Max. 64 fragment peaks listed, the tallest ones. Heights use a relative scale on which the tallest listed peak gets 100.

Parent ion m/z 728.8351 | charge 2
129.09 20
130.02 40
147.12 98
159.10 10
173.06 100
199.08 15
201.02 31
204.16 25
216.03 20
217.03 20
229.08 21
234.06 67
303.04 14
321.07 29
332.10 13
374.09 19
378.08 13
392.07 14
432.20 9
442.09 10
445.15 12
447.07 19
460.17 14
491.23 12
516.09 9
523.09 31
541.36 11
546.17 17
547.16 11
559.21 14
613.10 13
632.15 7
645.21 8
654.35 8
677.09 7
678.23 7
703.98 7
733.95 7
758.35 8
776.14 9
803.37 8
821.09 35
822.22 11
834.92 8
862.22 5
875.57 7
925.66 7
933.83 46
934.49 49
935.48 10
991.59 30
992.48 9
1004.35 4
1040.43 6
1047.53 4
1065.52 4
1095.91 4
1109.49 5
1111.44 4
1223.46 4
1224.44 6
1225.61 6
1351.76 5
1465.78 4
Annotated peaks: 147.12: y1; 234.06: y2; 321.07: y3; 392.07: y4; 523.09: y5; 229.08: b2; 491.23: b4; 677.09: b6; 821.09: b8; 934.49: b9; 1065.52: b10; 1223.46: b12; 129.09: y1-H2O; 130.02: y1-NH3; 216.03: y2-H2O; 217.03: y2-NH3; 303.04: y3-H2O; 374.09: y4-H2O; 862.22: y9-NH3; 803.37: b8-H2O; 1047.53: b10-H2O; 201.02: a2; 822.22: b8 iso1; 935.48: b9 iso1
Candidate peptides:
1) IDFDSVSGIMASSQ (confidence 99%)
Modifications: none
Monoisotopic mass: 1455.6552 Da
Share of listed intensity explained: 52%
Cleavages seen: 9 of 13
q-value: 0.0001
Order taken from the database: I1-D2, F3-D4, S5-V6, S7-G8

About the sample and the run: Sample organism: Xenopus laevis. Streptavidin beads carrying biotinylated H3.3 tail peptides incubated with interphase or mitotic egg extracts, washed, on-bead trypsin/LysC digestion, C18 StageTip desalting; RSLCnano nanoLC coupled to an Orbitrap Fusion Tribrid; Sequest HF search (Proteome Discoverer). Sample conditions: material: egg extract; extract: biotinylated H3.3 N-terminal tail peptide pull-down, streptavidin beads. The digesting enzyme was trypsin. Fragmentation type: HCD. Fragments were measured at unit resolution, so match them within 0.5 m/z.